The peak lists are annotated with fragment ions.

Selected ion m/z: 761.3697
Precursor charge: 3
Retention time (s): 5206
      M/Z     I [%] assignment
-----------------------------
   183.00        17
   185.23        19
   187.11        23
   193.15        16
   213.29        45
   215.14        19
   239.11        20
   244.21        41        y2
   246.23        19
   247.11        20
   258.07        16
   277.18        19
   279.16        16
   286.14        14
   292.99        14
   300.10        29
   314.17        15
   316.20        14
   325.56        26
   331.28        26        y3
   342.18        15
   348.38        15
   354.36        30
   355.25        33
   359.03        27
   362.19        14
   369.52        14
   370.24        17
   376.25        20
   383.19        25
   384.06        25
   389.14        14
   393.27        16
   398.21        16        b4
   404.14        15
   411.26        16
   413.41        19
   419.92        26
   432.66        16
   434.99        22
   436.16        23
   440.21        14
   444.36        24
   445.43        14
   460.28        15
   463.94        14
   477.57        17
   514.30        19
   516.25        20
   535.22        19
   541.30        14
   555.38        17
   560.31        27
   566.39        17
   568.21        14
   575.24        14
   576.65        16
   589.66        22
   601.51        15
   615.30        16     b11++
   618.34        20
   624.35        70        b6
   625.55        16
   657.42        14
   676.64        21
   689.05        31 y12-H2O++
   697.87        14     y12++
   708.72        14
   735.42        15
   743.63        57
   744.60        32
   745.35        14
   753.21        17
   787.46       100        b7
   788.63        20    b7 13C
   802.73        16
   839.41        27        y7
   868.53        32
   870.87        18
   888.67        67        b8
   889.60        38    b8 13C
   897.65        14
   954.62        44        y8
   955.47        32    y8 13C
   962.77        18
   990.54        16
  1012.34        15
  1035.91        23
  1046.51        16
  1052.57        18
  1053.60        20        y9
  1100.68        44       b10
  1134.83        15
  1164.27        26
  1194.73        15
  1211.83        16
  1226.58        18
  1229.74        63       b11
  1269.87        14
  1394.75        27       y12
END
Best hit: KGDPLLYTPDEVDYMDVSPK [99%]
Molecular formula: C102H156N22O35S
Mass error: +2.1 ppm
Bonds covered: 10 of 19
Protein match: DNA-directed RNA polymerase subunit beta (rpoB, Q9RVV9)
Position in protein: 548-567

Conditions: Proteins were subjected to digestion with trypsin. Tandem mass spectra were obtained by HCD. Expect fragment mass errors of up to 0.5 m/z.